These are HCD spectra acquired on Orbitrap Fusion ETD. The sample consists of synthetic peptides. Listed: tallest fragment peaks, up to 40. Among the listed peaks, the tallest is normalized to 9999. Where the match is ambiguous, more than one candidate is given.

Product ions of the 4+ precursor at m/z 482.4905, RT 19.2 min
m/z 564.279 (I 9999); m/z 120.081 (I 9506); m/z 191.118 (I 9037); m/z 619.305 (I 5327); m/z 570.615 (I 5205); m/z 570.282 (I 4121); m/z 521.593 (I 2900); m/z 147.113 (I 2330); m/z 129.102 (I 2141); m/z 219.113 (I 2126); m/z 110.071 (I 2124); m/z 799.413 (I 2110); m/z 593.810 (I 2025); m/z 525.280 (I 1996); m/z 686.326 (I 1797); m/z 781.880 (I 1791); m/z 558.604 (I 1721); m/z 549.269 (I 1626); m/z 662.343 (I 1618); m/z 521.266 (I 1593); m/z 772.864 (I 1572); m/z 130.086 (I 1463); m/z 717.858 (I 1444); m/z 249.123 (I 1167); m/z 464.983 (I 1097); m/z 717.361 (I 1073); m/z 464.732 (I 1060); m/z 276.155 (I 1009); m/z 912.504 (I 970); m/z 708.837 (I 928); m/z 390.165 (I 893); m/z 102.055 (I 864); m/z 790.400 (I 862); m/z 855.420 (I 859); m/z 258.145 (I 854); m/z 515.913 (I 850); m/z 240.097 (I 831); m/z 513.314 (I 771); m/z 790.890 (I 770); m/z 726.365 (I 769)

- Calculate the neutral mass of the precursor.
  Computed: 1925.933 Da. Method: (m/z − 1.00728) × 4.

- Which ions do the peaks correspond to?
  y(1) +K at 147.113 | y(2) +E at 276.155 | y(4) +C[+57.0215]L at 549.269 | y(5) +H at 686.326 | y(6) +L at 799.413 | y(7) +L at 912.504 | y(8)²⁺ +H at 525.280 | y(9)²⁺ +H at 593.810 | y(10)²⁺ +H at 662.343 | y(11)²⁺ +Q at 726.365 | y(12)²⁺ +Q at 790.400 | y(13)³⁺ +E at 570.282 | y(14)³⁺ +F at 619.305 | y(14)⁴⁺ at 464.732 | b(2) +AF at 219.113 | y(1)-H2O at 129.102 | y(1)-NH3 at 130.086 | y(2)-H2O at 258.145 | y(11)-H2O²⁺ at 717.361 | y(11)-NH3²⁺ at 717.858 | y(12)-NH3²⁺ at 781.880 | a(2) at 191.118 | Imm-E at 102.055 | Imm-H at 110.071 | Imm-F at 120.081 | y(14)⁴⁺ iso1 at 464.983 | y(13)³⁺ iso1 at 570.615 | y(12)²⁺ iso1 at 790.890

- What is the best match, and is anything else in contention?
  1) AFEQQHHHLLHC[+57.0215]LEK, almost certain